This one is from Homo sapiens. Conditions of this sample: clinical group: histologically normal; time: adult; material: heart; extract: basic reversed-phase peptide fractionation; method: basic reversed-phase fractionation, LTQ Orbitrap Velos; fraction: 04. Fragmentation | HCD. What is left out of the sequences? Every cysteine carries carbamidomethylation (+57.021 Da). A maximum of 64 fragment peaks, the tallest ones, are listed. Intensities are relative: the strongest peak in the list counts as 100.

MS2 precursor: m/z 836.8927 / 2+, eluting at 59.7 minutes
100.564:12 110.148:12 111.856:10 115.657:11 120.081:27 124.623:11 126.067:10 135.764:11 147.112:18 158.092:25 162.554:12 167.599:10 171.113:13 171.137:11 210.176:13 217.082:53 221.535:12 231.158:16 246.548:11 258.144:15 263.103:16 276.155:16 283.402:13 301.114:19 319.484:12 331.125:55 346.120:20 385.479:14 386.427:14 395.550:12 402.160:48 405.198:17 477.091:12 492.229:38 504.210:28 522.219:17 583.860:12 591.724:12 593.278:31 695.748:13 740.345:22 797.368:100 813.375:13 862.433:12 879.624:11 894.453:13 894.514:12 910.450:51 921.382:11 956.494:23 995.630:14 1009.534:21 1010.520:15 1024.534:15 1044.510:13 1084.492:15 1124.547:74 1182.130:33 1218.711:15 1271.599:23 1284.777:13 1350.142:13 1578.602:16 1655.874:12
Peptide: TDNAFDVLGFTSEEK
Estimated confidence: 99%
Modifications: none | Elemental formula: C73H109N17O28 | Theoretical neutral mass: 1671.7628 Da | Precursor error: +4.8 ppm | Matched intensity: 48% | Bond coverage: 12 of 14
Peak identities:
100.564 12 ?
110.148 12 ?
111.856 10 ?
115.657 11 ?
120.081 27 immonium F
124.623 11 ?
126.067 10 ?
135.764 11 ?
147.112 18 y_1
158.092 25 ?
162.554 12 ?
167.599 10 ?
171.113 13 internal-LG
171.137 11 ?
210.176 13 ?
217.082 53 b_2
221.535 12 ?
231.158 16 ?
246.548 11 ?
258.144 15 y_2-18
263.103 16 internal-FD
276.155 16 y_2
283.402 13 ?
301.114 19 internal-DNA
319.484 12 ?
331.125 55 b_3
346.120 20 ?
385.479 14 ?
386.427 14 ?
395.550 12 ?
402.160 48 b_4
405.198 17 y_3
477.091 12 ?
492.229 38 y_4
504.210 28 ?
522.219 17 ?
583.860 12 ?
591.724 12 ?
593.278 31 y_5
695.748 13 ?
740.345 22 y_6
797.368 100 y_7
813.375 13 ?
862.433 12 ?
879.624 11 ?
894.453 13 ?
894.514 12 ?
910.450 51 y_8
921.382 11 ?
956.494 23 ?
995.630 14 ?
1009.534 21 ?
1010.520 15 ?
1024.534 15 ?
1044.510 13 ?
1084.492 15 ?
1124.547 74 y_10
1182.130 33 ?
1218.711 15 ?
1271.599 23 ?
1284.777 13 ?
1350.142 13 ?
1578.602 16 ?
1655.874 12 ?